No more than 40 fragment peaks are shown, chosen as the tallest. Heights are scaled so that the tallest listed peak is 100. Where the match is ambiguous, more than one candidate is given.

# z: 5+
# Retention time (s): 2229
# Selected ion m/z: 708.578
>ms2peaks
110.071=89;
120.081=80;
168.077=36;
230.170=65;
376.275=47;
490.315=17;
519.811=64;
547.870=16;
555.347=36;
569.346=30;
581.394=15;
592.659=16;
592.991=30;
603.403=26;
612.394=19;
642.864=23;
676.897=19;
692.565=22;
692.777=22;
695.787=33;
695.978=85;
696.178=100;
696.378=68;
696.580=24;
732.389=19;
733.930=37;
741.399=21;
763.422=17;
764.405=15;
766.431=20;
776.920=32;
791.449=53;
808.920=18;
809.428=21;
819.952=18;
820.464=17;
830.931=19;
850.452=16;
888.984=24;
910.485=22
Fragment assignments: 376.275 (y1+ +K(+229.16)), 547.870 (y5++), 612.394 (y6++ +E), 733.930 (y8++ +NE), 791.449 (y9++ +D), 592.659 (y10+++ +H(+57.02)), 519.811 (b7++), 569.346 (b8++ +V), 642.864 (b9++ +M(+15.99)), 808.920 (b12++ +C(+57.02)TA), 581.394 (b3-NH3+), 764.405 (b11-H2O++), 110.071 (immonium H), 120.081 (immonium F), 230.170 (tag ion), 592.991 (y10+++ iso1), 809.428 (b12++ iso1)
Candidate sequences: {"(+229.16)-LVRPEVDVM(+15.99)C(+57.02)TAFH(+57.02)DNEETFLK(+229.16)K(+229.16)": 0.25, "(+229.16)-LVRPEVDVM(+15.99)C(+57.02)TAFHDNE(+57.02)ETFLK(+229.16)K(+229.16)": 0.05}
These differ only in where the modification sits.
Measured neutral mass: 3537.854 Da

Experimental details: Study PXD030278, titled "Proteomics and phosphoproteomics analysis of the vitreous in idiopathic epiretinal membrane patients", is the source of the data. The analysed material came from Homo sapiens. Conditions of this sample: material: vitreous humor. Proteolysis was carried out with trypsin. Note that the data were acquired on Orbitrap Exploris 480 with HCD fragmentation.